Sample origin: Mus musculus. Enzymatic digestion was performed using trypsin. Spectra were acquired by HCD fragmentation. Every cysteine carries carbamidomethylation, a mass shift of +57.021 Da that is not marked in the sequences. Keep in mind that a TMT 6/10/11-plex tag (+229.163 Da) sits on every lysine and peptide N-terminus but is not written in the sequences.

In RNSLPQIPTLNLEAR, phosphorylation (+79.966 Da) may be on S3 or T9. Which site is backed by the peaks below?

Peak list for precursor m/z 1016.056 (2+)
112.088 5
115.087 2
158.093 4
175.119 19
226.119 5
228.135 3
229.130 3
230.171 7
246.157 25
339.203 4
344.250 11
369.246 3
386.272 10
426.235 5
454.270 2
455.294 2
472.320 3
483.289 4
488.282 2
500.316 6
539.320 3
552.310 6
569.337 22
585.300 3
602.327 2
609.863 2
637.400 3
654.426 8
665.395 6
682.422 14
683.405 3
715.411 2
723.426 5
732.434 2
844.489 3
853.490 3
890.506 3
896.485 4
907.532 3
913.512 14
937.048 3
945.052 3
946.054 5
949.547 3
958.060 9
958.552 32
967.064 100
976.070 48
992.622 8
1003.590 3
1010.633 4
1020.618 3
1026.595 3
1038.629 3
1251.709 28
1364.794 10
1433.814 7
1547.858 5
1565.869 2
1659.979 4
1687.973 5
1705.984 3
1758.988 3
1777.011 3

Judged by y8 at 913.512, y11 at 1251.709 and y12 at 1364.794, the fit is to S3 and not to T9. The peptide is RNS(+79.97)LPQIPTLNLEAR; the site is S3.

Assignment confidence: 0.99
Ion assignments: parent-98^2 at 967.064 | y11 at 1251.709 | y2 at 246.157 | b3-98 at 569.337 | y1 at 175.119 | y8 at 913.512 | b4-98 at 682.422 | y12 at 1364.794 | b1 at 386.272 | whole tag at 230.171 | y13-98 at 1433.814 | b2 at 500.316 | y14-98 at 1547.858 | b13-98 at 1687.973 | b11-98^2 at 723.426 | int. PTLN at 426.235 | immonium R-17 at 112.088 | int. PQ at 226.119 | y1-17 at 158.093 | b2-17 at 483.289 | int. LPQ at 339.203 | y8-17 at 896.485 | b7-98 at 1020.618 | a2 at 472.320 | y9 at 1026.595 | y2-17 at 229.130 | b13-98^2 at 844.489 | y5-17 at 585.300 | b6-98 at 907.532 | int. PTLNL at 539.320 | int. LN at 228.135 | b9-98^2 at 609.863 | y5 at 602.327 | y6 at 715.411 | y4 at 488.282